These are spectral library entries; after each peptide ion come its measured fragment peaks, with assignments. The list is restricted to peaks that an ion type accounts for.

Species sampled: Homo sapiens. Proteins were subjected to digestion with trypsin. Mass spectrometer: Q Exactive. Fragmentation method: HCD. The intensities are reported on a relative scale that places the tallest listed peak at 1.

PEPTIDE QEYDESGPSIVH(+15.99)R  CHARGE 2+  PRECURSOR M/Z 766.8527
136.0756,0.44 "imm(Y)"
175.1188,0.22 "y1"
185.0920,0.06 "internal PS"
217.0813,0.04 "internal ES"
230.1133,0.23 "a2"
240.0976,0.23 "b2-18"
241.0817,0.15 "b2-17"
245.0765,0.21 "internal DE"
258.1082,0.42 "b2"
279.0973,0.30 "internal YD"
311.1465,0.07 "y2-17"
314.0977,0.05 "internal DES-18"
328.1728,0.09 "y2"
332.1083,0.05 "internal DES"
362.7080,0.07 "y6(2+)"
390.1291,0.05 "internal EYD-18"
403.1610,0.08 "b3-18"
404.1441,0.13 "b3-17"
408.1396,0.13 "internal EYD"
421.1707,0.09 "b3"
427.2407,0.24 "y3"
518.1881,0.22 "b4-18"
519.1700,0.19 "b4-17"
540.3248,0.11 "y4"
627.3572,0.06 "y5"
647.2302,0.07 "b5-18"
648.2147,0.05 "b5-17"
724.4092,0.59 "y6"
757.8461,1.00 "p-18(2+)"
781.4304,0.86 "y7"
850.4524,0.05 "y8-18"
868.4625,0.81 "y8"
979.4938,0.09 "y9-18"
997.5048,0.35 "y9"
1112.5327,0.30 "y10"
1275.5958,0.45 "y11"
Certainty: 90%